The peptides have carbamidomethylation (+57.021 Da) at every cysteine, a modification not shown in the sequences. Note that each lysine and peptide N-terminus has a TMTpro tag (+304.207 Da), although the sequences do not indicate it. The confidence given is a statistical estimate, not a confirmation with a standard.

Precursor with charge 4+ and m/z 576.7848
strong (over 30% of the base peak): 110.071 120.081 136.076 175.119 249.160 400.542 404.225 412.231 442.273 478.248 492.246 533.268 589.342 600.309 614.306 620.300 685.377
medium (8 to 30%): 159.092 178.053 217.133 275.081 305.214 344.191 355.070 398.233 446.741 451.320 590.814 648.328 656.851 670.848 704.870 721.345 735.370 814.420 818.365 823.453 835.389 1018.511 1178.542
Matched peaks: 175.119 (y1 +R); 404.225 (y3 +TQ); 533.268 (y4 +E); 620.300 (y5 +S); 721.345 (y6 +T); 835.389 (y7 +N); 442.273 (b1 +H); 589.342 (b2 +F); 823.453 (b4 +PH); 412.231 (b4++); 492.246 (b5++ +C); 614.306 (b7++ +PF); 670.848 (b8++ +L); 735.370 (b9++ +E); 818.365 (y7-NH3); 110.071 (imm(H)); 120.081 (imm(F)); 305.214 (cleaved tag)
Leading candidate: HFPHCPFLENTSETQR - 99%
PTMs: only the fixed ones | Calculated mass: 2303.1078 Da | Intensity explained: 56% | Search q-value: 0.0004 | Source protein: Baculoviral IAP repeat-containing protein 2 (Birc2, Q62210) | Residues: 236-251 | Organism: Mus musculus

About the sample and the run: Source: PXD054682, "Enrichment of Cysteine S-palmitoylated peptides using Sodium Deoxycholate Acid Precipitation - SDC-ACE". Species listed for the study: Acyrthosiphon pisum and Mus musculus. The sample: material: tissue membrane protein fraction (pooled TMT mix of six tissues); tmt channels: kidney, heart, brain, liver, brown adipose tissue, white adipose tissue (2 replicates each), tissue mixture; extract: SDC-ACE enriched de-palmitoylated peptides; method: TMTpro labelling, high pH RP fractionation, Orbitrap Exploris 480, HCD; fraction: high pH fraction 04. The protease used was trypsin. The technique used to fragment the peptides was HCD.